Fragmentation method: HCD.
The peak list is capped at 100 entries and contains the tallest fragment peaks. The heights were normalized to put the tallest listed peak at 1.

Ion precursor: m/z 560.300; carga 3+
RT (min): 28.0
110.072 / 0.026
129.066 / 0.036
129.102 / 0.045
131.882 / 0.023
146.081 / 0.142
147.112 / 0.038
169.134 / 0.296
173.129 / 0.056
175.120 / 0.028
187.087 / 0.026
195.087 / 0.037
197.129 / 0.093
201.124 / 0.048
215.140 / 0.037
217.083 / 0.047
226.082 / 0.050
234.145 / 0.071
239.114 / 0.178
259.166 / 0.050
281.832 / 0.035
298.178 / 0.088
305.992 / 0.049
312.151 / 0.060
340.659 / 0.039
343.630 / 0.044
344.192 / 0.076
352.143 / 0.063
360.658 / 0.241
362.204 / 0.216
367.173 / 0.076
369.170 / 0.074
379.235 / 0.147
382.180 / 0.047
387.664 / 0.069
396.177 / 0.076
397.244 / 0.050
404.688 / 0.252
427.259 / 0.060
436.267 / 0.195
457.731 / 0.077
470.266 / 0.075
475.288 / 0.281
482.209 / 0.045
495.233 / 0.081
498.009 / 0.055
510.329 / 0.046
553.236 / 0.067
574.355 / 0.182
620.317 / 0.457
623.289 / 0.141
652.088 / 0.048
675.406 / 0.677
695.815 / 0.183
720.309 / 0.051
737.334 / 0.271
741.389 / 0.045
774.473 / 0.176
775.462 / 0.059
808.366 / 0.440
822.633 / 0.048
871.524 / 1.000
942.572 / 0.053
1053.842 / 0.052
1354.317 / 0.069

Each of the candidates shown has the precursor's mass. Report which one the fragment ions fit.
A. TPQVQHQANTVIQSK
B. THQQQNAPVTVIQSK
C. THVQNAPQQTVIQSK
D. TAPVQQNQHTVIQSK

B, peptide THQQQNAPVTVIQSK. b and y ions matched to peaks: 6 for A, 19 for B, 7 for C and 6 for D.

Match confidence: 99%
Identified fragments: 147.112 is y1, 234.145 is y2, 362.204 is y3, 475.288 is y4, 574.355 is y5, 675.406 is y6, 774.473 is y7, 871.524 is y8, 436.267 is y8++, 942.572 is y9, 239.114 is b2, 367.173 is b3, 495.233 is b4, 623.289 is b5, 312.151 is b5++, 737.334 is b6, 369.170 is b6++, 808.366 is b7, 404.688 is b7++, 129.102 is y1-H2O, 344.192 is y3-H2O, 427.259 is y8-H2O++, 720.309 is b6-NH3, 360.658 is b6-NH3++, 396.177 is b7-NH3++, 169.134 is PV-CO internal, 173.129 is VT-CO internal, 197.129 is PV internal, 201.124 is VT internal, 298.178 is PVT internal, 397.244 is PVTV internal, 510.329 is PVTVI internal, 110.072 is immonium H